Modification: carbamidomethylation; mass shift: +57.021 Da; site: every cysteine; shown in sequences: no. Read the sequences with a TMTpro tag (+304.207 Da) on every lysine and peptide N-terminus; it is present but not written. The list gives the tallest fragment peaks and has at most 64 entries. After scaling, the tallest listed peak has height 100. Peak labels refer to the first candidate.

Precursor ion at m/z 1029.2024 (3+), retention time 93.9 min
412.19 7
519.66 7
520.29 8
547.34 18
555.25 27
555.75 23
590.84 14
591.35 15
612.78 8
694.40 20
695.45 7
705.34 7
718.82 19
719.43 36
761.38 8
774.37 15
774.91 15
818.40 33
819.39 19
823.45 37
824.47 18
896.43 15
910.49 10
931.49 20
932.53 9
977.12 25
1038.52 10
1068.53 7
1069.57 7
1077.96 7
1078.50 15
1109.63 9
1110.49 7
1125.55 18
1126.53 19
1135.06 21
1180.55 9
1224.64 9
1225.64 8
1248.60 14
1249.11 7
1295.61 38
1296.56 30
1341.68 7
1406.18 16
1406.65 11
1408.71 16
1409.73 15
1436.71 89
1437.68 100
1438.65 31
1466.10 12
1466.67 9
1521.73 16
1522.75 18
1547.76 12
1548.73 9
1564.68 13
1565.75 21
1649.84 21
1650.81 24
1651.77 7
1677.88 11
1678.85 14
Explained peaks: 591.35 [y4], 761.38 [y6 +GI], 818.40 [y7 +G], 931.49 [y8 +I], 1068.53 [y9 +H], 1125.55 [y10 +G], 1224.64 [y11 +V], 612.78 [y11²⁺], 1436.71 [y13 +PD], 718.82 [y13²⁺], 1564.68 [y14 +Q], 1677.88 [y15 +I], 896.43 [y16²⁺ +I], 547.34 [b2 +EL], 694.40 [b3 +F], 823.45 [b4 +E], 412.19 [b4²⁺], 910.49 [b5 +S], 1038.52 [b6 +Q], 519.66 [b6²⁺], 1109.63 [b7 +A], 1180.55 [b8 +A], 590.84 [b8²⁺], 1295.61 [b9 +D], 1408.71 [b10 +I], 1521.73 [b11 +I], 1649.84 [b12 +Q], 1078.50 [b17²⁺], 1135.06 [b18²⁺ +I], 1248.60 [b21²⁺ +GGI], 1341.68 [b22²⁺ +W], 1406.18 [b23²⁺ +E], 1547.76 [y14-NH3], 695.45 [b3 iso1], 819.39 [y7 iso1], 824.47 [b4 iso1], 932.53 [y8 iso1], 1110.49 [b7 iso1], 1225.64 [y11 iso1], 1296.56 [b9 iso1], 1409.73 [b10 iso1], 1437.68 [y13 iso1], 1522.75 [b11 iso1], 1548.73 [y14-NH3 iso1], 1650.81 [b12 iso1], 1678.85 [y15 iso1]
Sequences that fit:
  ELFESQAADIIQPDVGHIGGIWETR (0.99)
Modifications: only the fixed ones
Theoretical neutral mass: 3084.5841 Da
Precursor mass error: +0.4 ppm
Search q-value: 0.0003
Organism: Streptomyces formicae
Residues whose order the peaks leave open: E1-L2, P13-D14, G20-I21, T24-R25

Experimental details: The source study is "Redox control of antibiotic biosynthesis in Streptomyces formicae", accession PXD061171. This sample is of Streptomyces formicae origin. Experimental condition: material: whole-cell biomass; medium: SFM agar; time: 5 days growth. Enzymatic digestion was performed using trypsin. Mass spectrometer: Orbitrap Eclipse. Fragmentation method: CID. Fragments were measured at unit resolution, so match them within 0.5 m/z.